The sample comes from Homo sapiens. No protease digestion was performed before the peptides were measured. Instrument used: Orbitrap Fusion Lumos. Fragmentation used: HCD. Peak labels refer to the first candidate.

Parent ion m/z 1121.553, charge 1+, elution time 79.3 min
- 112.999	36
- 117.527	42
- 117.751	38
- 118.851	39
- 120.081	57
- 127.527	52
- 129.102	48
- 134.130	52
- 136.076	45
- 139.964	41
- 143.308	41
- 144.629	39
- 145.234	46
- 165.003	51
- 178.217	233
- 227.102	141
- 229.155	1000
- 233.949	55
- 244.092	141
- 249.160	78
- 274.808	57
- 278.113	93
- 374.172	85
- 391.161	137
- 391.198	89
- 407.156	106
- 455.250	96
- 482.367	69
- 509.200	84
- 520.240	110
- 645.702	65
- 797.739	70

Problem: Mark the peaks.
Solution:
229.155 → y2+ +PI
455.250 → y4+ +PE
391.198 → b3+ +LYN
520.240 → b4+ +E
249.160 → a2+
227.102 → int PE
244.092 → int NE
278.113 → int YN
374.172 → int EFP
391.161 → int NEF
407.156 → int YNE
120.081 → immonium F
136.076 → immonium Y

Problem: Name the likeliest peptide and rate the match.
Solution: LYNEFPEPI
Estimated probability: 0.95

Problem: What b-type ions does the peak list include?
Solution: b3 and b4.

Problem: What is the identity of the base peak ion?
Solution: You are looking at y2+ at m/z 229.155, which corresponds to the last 2 residues (PI), charge 1+.